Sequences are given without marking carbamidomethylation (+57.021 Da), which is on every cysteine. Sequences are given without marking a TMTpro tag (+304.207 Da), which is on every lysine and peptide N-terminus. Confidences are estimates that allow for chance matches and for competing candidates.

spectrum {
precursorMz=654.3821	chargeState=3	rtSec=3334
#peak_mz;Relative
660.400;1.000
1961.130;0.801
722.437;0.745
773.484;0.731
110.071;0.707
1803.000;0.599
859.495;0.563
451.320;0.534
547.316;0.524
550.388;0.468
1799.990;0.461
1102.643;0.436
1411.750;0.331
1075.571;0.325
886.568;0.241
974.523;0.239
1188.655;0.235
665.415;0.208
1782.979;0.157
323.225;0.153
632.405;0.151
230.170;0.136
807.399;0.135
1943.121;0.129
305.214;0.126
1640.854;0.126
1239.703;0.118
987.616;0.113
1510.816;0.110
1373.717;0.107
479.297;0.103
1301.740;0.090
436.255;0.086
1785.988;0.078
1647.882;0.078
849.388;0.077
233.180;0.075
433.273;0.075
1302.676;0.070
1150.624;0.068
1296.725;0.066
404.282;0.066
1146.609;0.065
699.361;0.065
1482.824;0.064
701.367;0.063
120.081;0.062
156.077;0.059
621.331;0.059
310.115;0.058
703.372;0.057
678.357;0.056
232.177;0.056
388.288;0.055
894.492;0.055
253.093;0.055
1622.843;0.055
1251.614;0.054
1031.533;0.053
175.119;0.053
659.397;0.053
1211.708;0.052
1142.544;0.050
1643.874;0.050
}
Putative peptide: GANILLTDHGDVK 99%
Modifications: only the fixed ones; Formula: C74[13C]14H147N19[15N]4O26; Monoisotopic mass: 1960.1239 Da; Mass error: +0.3 ppm; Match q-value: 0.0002; Organism: Rattus norvegicus; Residues whose order the peaks leave open: G1-A2
What each peak is:
- immonium H, 110.071
- int. DH, 253.093
- tag ion, 305.214
- int. DHG, 310.115
- b2, 433.273
- y1, 451.320
- b3, 547.316
- y2, 550.388
- a4, 632.405
- b4, 660.400
- y3, 665.415
- y4, 722.437
- b5, 773.484
- y5, 859.495
- b6, 886.568
- y6, 974.523
- b7, 987.616
- y7, 1075.571
- b8, 1102.643
- y8, 1188.655
- a9, 1211.708
- b9, 1239.703
- b10, 1296.725
- y9, 1301.740
- b11, 1411.750
- a12, 1482.824
- b12, 1510.816
- p, 1961.130

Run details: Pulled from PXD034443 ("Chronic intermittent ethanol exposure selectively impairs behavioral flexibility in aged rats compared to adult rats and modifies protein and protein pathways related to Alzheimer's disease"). The sample is from Rattus norvegicus. Sample conditions: material: hippocampus; time: aged (70 weeks old at start); tmt mix: ethanol gavage and water gavage rats; fraction: 4. Enzymatic digestion was performed using trypsin. The instrument in this experiment was Q Exactive HF.